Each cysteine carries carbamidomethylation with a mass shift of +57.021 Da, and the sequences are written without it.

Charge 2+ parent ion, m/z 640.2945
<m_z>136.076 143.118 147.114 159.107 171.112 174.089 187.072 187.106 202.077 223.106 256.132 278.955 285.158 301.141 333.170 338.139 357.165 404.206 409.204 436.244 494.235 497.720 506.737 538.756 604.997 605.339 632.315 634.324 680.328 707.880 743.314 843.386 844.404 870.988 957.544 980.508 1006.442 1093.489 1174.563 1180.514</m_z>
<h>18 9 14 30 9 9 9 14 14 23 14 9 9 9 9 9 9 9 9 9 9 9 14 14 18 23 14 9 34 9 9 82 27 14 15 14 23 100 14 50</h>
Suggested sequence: VSSYYFEAEGK
Posterior probability: 0.99
Alternative assignments: nothing close
Elemental formula: C59H82N12O20
Mass error: -1.9 ppm
Neutral mass: 1278.574 Da
Residues whose order the peaks leave open: F6-E7, A8-G10
Ion assignments: 136.08 = Y immonium; 147.11 = y1+; 187.07 = internal EG; 187.11 = b2+; 256.13 = b3-H2O+; 404.21 = y4+; 680.33 = y6+; 843.39 = y7+; 1006.44 = y8+; 1093.49 = y9+; 1180.51 = y10+

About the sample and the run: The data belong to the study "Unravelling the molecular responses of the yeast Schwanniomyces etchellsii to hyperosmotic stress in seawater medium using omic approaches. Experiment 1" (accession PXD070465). Sample conditions: organism: Schwanniomyces etchellsii; strain: CECT 11406; material: yeast cells. The enzyme used for digestion was trypsin. Measurements were performed with TripleTOF 6600+ as the instrument.